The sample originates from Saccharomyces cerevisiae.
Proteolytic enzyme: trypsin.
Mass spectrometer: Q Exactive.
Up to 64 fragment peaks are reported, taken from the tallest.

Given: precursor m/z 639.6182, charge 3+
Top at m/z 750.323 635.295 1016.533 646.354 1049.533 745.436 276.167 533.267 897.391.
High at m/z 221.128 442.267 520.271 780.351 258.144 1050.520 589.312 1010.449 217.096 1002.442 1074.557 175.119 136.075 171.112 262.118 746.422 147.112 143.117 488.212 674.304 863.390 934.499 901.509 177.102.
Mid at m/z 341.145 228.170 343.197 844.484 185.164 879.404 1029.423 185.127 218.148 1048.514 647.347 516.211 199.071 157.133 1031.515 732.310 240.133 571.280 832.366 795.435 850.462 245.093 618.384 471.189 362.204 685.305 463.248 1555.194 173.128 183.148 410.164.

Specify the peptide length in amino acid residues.
18 residues in total.

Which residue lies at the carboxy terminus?
K = lysine.

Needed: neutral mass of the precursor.
The m/z less the proton mass (1.00728), all multiplied by 3, is 1915.833 Da.

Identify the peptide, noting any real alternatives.
- GFQHGFASSTFDN[+0.9840]GTSQK, near certain

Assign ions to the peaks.
750.323: y7, 635.295: y6, 897.391: y8, 520.271: y5, 258.144: y2-NH3, 1002.442: b10-H2O, 147.112: y1, 674.304: b6, 177.102: a2, 732.310: y7-H2O, 832.366: b8, 362.204: y3, 463.248: y4

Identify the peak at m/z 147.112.
At m/z 147.112 the ion is y1, which denotes the last residue (K), charge 1+.

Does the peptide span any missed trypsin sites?
Zero missed sites.

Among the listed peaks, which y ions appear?
y1, y3, y4, y5, y6, y7 and y8.